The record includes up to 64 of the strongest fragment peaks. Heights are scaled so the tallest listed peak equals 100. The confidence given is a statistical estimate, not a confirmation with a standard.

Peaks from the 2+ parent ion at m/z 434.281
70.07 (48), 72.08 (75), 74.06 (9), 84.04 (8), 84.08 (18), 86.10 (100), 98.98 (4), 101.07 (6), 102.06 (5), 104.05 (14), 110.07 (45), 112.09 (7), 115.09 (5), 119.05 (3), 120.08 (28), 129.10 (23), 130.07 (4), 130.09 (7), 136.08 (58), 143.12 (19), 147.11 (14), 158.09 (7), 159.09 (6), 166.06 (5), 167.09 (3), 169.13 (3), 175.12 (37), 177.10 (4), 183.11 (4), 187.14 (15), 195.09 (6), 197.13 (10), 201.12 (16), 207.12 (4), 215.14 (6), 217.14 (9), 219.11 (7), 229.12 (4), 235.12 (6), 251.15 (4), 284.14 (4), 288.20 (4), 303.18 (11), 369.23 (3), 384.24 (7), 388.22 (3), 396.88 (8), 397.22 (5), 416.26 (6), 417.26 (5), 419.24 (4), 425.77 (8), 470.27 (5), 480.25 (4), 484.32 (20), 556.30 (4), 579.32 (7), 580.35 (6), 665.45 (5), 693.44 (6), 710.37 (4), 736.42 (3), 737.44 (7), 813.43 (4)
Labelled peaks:
- 70.07: immonium P
- 72.08: immonium V
- 86.10: immonium L/I
- 112.09: immonium R-NH3
- 158.09: y1-NH3
- 175.12: y1
- 288.20: y2
- 384.24: b4
- 425.77: precursor-NH3++
- 484.32: y4
- 580.35: b6
- 693.44: b7
Match: RGGIPVLR, 50%; or VQRPIVR, 30%
Measured neutral mass: 866.547 Da

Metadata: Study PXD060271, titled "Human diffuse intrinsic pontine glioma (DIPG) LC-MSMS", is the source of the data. The analysed material came from Homo sapiens. The proteins had been digested by trypsin. These are HCD spectra acquired on Q Exactive HF.